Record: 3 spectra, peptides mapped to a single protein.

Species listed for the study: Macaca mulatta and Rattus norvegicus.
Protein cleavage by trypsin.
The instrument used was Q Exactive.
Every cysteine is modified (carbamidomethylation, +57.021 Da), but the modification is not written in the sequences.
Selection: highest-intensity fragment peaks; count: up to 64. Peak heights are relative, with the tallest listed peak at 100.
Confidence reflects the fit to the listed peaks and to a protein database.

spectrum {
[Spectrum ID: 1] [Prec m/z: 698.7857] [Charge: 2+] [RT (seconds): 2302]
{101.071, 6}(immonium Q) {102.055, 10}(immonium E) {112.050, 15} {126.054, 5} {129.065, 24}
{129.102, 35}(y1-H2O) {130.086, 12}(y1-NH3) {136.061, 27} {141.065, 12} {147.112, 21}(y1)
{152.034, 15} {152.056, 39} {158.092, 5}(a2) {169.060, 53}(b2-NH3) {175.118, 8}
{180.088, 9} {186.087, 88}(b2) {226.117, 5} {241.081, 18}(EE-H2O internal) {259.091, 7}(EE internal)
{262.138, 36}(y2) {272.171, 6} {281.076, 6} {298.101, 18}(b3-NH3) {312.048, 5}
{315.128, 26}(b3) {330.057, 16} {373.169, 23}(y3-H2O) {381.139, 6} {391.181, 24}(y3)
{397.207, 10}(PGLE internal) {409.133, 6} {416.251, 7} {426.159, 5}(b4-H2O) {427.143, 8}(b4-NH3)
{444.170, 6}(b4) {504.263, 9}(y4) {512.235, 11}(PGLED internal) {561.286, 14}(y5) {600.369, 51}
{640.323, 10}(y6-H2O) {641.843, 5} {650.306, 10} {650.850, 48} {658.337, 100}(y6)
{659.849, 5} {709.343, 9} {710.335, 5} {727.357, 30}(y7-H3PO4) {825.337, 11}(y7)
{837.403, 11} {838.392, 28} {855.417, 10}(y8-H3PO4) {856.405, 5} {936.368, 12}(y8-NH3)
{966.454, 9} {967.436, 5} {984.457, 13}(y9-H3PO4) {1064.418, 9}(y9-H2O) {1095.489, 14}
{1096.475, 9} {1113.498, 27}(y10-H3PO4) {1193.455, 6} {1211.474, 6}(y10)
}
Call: GQEEQS[Phospho]PGLEDK [very strong, 99%]

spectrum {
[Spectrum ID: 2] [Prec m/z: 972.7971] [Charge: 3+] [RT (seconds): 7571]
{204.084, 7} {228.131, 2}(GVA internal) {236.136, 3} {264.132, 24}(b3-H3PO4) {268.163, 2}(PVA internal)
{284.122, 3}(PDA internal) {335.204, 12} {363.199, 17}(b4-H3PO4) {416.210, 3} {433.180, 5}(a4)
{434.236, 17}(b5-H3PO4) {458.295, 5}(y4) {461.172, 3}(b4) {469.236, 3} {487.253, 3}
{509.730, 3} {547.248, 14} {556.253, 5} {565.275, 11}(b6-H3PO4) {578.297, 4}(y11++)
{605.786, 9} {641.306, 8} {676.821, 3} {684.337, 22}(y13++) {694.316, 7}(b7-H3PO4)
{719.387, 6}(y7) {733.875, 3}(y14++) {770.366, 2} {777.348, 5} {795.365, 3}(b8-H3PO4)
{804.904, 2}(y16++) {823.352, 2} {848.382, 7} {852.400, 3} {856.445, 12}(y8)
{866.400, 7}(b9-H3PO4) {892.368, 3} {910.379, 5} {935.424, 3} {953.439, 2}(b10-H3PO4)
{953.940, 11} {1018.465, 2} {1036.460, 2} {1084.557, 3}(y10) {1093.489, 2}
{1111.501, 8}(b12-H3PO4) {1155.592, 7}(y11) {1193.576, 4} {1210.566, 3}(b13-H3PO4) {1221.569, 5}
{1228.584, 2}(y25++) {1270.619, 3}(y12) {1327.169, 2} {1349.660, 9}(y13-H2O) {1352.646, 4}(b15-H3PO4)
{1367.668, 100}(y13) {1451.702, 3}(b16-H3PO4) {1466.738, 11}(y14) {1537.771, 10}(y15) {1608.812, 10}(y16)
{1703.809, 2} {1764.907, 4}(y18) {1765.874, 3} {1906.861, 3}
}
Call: S[Phospho]PPVAMETASTGVAAVPDALDHSSSPTLK [very strong, 99%]

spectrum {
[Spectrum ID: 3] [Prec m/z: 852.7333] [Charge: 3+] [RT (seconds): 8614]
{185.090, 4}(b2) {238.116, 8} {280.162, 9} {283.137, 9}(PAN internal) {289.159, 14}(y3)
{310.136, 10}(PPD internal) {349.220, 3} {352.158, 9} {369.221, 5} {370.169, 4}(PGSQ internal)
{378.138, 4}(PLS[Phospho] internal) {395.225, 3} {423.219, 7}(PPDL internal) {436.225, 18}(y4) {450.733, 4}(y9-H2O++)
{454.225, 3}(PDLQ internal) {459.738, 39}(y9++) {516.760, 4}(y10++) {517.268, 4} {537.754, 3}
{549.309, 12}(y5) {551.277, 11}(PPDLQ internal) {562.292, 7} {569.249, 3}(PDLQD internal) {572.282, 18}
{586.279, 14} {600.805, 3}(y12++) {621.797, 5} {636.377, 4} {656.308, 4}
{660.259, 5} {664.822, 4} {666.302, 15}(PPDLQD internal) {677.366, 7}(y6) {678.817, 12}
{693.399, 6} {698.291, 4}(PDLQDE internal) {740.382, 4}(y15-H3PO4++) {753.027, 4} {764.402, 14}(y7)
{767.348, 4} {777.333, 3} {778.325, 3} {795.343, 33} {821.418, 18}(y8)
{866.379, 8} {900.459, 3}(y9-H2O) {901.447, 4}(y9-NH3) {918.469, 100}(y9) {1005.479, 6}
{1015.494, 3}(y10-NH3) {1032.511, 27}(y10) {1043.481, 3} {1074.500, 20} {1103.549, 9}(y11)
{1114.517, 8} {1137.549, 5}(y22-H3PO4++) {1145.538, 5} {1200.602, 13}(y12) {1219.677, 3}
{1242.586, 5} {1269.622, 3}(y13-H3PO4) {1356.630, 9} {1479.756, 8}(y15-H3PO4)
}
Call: [Acetyl]-AAPPDLQDEPLS[Phospho]PANPGSQLFGGR [very strong, 99%]

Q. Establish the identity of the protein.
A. Reticulon-1 (Rtn1, Q64548, Rattus norvegicus).

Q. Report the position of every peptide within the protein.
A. AAPPDLQDEPLSPANPGSQLFGGR (2-25), SPPVAMETASTGVAAVPDALDHSSSPTLK (68-96), GQEEQSPGLEDK (205-216).

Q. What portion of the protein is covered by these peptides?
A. Coverage 8% (65/777 residues).